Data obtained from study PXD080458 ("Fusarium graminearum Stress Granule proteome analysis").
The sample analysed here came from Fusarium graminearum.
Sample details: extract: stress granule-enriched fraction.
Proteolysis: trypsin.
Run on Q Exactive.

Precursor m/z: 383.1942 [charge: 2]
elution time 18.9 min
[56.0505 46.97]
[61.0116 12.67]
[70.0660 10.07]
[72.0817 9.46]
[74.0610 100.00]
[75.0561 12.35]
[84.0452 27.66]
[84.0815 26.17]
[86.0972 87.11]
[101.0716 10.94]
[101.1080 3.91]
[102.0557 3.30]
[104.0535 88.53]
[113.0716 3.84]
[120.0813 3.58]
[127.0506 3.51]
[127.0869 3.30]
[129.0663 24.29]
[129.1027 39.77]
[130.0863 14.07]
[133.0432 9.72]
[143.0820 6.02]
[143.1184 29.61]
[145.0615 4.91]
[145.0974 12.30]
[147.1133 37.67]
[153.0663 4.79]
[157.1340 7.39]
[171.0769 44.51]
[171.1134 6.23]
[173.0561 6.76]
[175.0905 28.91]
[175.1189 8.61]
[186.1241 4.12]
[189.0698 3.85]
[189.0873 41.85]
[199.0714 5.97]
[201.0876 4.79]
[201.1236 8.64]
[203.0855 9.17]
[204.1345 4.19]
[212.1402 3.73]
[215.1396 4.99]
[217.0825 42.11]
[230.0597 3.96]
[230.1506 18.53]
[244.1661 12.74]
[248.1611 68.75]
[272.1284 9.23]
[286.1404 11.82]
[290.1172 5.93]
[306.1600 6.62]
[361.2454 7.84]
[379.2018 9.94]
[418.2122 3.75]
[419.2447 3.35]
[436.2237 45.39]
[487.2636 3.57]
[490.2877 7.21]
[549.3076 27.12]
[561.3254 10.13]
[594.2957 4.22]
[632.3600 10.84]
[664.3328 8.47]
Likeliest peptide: TDLGMTK
Estimated probability: 0.99
Modified residues: none; Formula: C31H56N8O12S; Calculated mass: 764.3738 Da; Precursor mass error: +0.0 ppm; Matched intensity: 63%; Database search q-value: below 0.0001; Protein match: peptidyl-tRNA hydrolase (FUG_LOCUS72896, A0A4E9DLG8); Taxon: Gibberella zeae; Observed mass: 764.374 Da; Order not fixed by the main ion series: none
Assigned peaks: 74.0610 [a1]; 84.0815 [Imm-K-NH3]; 86.0972 [Imm-L/I]; 101.1080 [Imm-K]; 104.0535 [Imm-M]; 129.1027 [y1-H2O]; 130.0863 [y1-NH3]; 143.1184 [int(LG-CO)]; 147.1133 [y1]; 171.1134 [int(LG)]; 189.0698 [int(GM)]; 189.0873 [a2]; 199.0714 [b2-H2O]; 217.0825 [b2]; 230.1506 [y2-H2O]; 248.1611 [y2]; 286.1404 [int(DLG)]; 290.1172 [int(GMT)]; 379.2018 [y3]; 418.2122 [y4-H2O]; 436.2237 [y4]; 549.3076 [y5]; 664.3328 [y6]